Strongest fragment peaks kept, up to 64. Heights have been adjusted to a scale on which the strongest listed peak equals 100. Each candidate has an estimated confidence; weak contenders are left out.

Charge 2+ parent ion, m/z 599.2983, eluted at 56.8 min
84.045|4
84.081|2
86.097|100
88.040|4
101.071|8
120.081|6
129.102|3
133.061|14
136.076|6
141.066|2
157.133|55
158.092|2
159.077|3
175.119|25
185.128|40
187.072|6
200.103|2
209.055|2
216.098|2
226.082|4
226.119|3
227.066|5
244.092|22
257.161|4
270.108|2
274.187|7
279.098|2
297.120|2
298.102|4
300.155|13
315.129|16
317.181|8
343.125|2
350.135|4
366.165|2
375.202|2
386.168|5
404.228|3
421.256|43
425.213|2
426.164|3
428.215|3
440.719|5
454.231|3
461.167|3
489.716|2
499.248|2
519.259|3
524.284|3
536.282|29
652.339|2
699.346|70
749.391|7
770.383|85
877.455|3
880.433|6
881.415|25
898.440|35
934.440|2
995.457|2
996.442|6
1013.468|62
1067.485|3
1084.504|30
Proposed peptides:
#1 LADQAYDFVR - confident
Elemental formula: C54H80N14O17
Calculated mass: 1196.5826 Da
Share of listed intensity explained: 90%
Backbone bonds with an ion: 9 of 9
Source protein: Small ribosomal subunit protein uS2 (rpsB, Q8DS11)
Position in protein: 49-58
Measured neutral mass: 1196.582 Da
Annotated peaks:
84.045	immonium Q-NH3
86.097	immonium L/I
88.040	immonium D
101.071	immonium Q
120.081	immonium F
136.076	immonium Y
157.133	a2
158.092	y1-NH3
159.077	int. AD-CO
175.119	y1
185.128	b2
187.072	int. AD
200.103	int. QA
216.098	int. DQ-CO
244.092	int. DQ
257.161	y2-NH3
274.187	y2
279.098	int. YD
300.155	b3
315.129	int. ADQ
350.135	int. AYD
386.168	int. ADQA
404.228	y3-NH3
421.256	y3
426.164	int. YDF
428.215	b4
440.719	y7-H2O++
499.248	b5
519.259	y4-NH3
536.282	y4
699.346	y5
770.383	y6
880.433	y7-H2O
881.415	y7-NH3
898.440	y7
995.457	y8-H2O
996.442	y8-NH3
1013.468	y8
1067.485	y9-NH3
1084.504	y9

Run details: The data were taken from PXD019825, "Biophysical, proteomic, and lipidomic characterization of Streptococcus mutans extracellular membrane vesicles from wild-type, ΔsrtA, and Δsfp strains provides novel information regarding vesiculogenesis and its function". organism=Streptococcus mutans serotype C. Sample details: material: cytoplasmic membrane; medium: Terleckyj defined medium; genotype: sfp deletion. Cleavage enzyme: trypsin. Recorded on Q Exactive HF.